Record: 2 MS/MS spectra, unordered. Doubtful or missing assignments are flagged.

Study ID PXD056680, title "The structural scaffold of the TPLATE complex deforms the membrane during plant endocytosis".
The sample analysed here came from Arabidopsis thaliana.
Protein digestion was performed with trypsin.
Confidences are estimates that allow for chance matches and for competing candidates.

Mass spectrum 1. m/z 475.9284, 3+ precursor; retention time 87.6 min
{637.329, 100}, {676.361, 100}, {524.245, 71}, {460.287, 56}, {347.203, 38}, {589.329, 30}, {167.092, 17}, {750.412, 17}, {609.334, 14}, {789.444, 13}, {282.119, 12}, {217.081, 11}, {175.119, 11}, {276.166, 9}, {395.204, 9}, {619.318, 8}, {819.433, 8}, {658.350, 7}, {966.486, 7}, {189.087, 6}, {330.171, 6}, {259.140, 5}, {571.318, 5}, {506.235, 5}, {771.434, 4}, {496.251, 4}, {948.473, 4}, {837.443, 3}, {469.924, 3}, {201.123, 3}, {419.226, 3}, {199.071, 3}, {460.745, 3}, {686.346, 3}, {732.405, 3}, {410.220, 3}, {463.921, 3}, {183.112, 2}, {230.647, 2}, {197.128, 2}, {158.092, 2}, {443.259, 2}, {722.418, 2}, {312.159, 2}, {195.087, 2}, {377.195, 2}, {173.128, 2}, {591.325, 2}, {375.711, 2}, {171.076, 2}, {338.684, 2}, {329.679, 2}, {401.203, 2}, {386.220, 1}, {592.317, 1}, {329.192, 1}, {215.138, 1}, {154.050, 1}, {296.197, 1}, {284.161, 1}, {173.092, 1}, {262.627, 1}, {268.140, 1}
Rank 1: H(cam)SLEILSELATR
How sure: 0.75
Competing matches: (cam)-HSLEILSELATR (confidence 0.15)
The fragments leave the site open.
Measured neutral mass: 1424.763 Da
Peak labels (top candidate):
- b5, 637.329
- y6, 676.361
- b4, 524.245
- y4, 460.287
- y3, 347.203
- y5, 589.329
- a1, 167.092
- b6, 750.412
- a5, 609.334
- y7, 789.444
- b2, 282.119
- int(SE), 217.081
- y1, 175.119
- y2, 276.166
- b3, 395.204
- b5-H2O, 619.318
- b7-H2O, 819.433
- y6-H2O, 658.350
- b8, 966.486
- int(SE-CO), 189.087
- y2-NH3, 259.140
- y5-H2O, 571.318
- b4-H2O, 506.235
- y7-H2O, 771.434
- a4, 496.251
- b8-H2O, 948.473
- b7, 837.443
- prec-H2O^3, 469.924
- int(SL), 201.123
- b7^2, 419.226
- int(SE-H2O), 199.071
- b6-H2O, 732.405
- b7-H2O^2, 410.220
- int(SL-H2O), 183.112
- y4^2, 230.647
- y1-NH3, 158.092
- y4-NH3, 443.259
- a6, 722.418
- b3-H2O, 377.195
- int(SL-CO), 173.128
- b6^2, 375.711
- y6^2, 338.684
- y6-H2O^2, 329.679
- int(SELA), 401.203
- y7-H2O^2, 386.220
- y3-H2O, 329.192
- int(AT), 173.092
- b4^2, 262.627

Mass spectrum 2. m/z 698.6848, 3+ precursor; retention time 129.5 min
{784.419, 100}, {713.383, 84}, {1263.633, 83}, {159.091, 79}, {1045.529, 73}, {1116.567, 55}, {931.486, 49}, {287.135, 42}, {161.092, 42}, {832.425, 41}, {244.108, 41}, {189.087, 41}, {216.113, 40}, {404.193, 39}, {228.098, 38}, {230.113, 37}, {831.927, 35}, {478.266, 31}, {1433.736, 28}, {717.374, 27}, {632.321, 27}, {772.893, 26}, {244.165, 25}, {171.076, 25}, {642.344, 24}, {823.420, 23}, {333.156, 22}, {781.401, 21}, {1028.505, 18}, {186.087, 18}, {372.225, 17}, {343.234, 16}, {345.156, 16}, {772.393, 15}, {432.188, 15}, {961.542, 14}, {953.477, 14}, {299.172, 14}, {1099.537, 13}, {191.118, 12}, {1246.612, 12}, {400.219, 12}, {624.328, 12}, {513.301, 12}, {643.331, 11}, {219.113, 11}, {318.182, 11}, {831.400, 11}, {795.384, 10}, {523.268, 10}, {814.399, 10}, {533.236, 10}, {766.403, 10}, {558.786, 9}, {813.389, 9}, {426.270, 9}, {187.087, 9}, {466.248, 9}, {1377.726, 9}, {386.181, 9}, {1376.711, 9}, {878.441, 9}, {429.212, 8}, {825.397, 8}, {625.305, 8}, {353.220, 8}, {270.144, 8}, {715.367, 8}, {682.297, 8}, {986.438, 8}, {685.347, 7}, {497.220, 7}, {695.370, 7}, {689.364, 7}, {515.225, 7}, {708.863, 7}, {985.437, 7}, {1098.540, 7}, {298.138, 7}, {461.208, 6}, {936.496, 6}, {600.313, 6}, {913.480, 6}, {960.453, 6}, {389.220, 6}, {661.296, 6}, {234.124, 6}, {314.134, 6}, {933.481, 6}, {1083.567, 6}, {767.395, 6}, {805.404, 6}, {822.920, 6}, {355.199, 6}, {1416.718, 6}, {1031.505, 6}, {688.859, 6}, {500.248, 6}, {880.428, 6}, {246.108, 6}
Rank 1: STGWTQGIFANVAAESMVPK
How sure: 0.75
Measured neutral mass: 2093.033 Da
Peak labels:
- y12, 1263.633
- W immonium, 159.091
- y10, 1045.529
- y11, 1116.567
- y9, 931.486
- int(TQG), 287.135
- a2, 161.092
- y8, 832.425
- int(GW), 244.108
- b2, 189.087
- int(GW-CO), 216.113
- a4, 404.193
- b3-H2O, 228.098
- int(TQ), 230.113
- y16^2, 831.927
- y14, 1433.736
- y14^2, 717.374
- y12^2, 632.321
- y15-NH3^2, 772.893
- y2, 244.165
- b2-H2O, 171.076
- y16-NH3^2, 823.420
- int(FAN), 333.156
- y15^2, 781.401
- y10-NH3, 1028.505
- int(QG), 186.087
- y3, 343.234
- int(TGW), 345.156
- y15-H2O^2, 772.393
- b4, 432.188
- y18^2, 953.477
- int(QGI), 299.172
- y11-NH3, 1099.537
- int(FA-CO), 191.118
- y12-NH3, 1246.612
- int(TQGI), 400.219
- int(FA), 219.113
- int(GIF), 318.182
- b8, 831.400
- y10^2, 523.268
- y8-H2O, 814.399
- b5, 533.236
- y11^2, 558.786
- b8-H2O, 813.389
- y9^2, 466.248
- y13, 1376.711
- y13^2 M+1, 689.364
- b5-H2O, 515.225
- y14-NH3^2, 708.863
- y11-H2O, 1098.540
- y9-H2O, 913.480
- b9-H2O, 960.453
- int(GIFA), 389.220
- b6, 661.296
- y16-H2O^2, 822.920
- y14-NH3, 1416.718
- b10-H2O, 1031.505
- y13^2, 688.859
- b3, 246.108